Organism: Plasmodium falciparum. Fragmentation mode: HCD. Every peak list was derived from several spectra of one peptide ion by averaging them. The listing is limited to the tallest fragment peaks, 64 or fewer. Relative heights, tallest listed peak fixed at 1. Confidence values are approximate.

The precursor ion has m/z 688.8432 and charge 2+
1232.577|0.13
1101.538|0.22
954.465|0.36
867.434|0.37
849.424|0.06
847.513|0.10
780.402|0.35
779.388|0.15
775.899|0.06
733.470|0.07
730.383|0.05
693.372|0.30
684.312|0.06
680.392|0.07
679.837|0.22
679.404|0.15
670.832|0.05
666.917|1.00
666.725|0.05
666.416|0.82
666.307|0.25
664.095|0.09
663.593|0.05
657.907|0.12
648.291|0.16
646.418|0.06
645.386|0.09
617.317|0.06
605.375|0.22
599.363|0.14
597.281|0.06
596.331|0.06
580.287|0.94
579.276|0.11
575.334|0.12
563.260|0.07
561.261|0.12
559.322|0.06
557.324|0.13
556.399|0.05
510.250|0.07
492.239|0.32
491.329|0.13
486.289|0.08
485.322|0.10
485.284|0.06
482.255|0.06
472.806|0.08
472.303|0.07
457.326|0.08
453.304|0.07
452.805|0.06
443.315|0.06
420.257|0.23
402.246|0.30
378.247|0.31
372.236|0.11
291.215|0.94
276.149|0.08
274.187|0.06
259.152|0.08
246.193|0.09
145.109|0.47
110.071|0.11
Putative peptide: [iTRAQ4plex]-MFSSSIC[Carbamidomethyl]EK[iTRAQ4plex]
Conf.: very strong
Mods: an iTRAQ 4-plex tag on the N-terminus, carbamidomethylation on C7 and an iTRAQ 4-plex tag on K9
Molecular formula: C53[13C]6H97N13[15N]2O18S2
Calculated monoisotopic mass: 1375.6719 Da
Bonds covered: 8 of 8
Order not shown by the fragments: none
Assignments: y1 (291.215), y3 (580.287), tag ion (145.109), y6 (867.434), y7 (954.465), y5 (780.402), b3-18 (492.239), y2-18 (402.246), y4 (693.372), b5-18 (666.307), y2 (420.257), precursor-18(2+) (679.837), y8 (1101.538), b6-18 (779.388), b4-18 (579.276), b1 (276.149), y3-17 (563.260), b3 (510.250), y1-17 (274.187), b4 (597.281), a3 (482.255), y6-18 (849.424), b5 (684.312)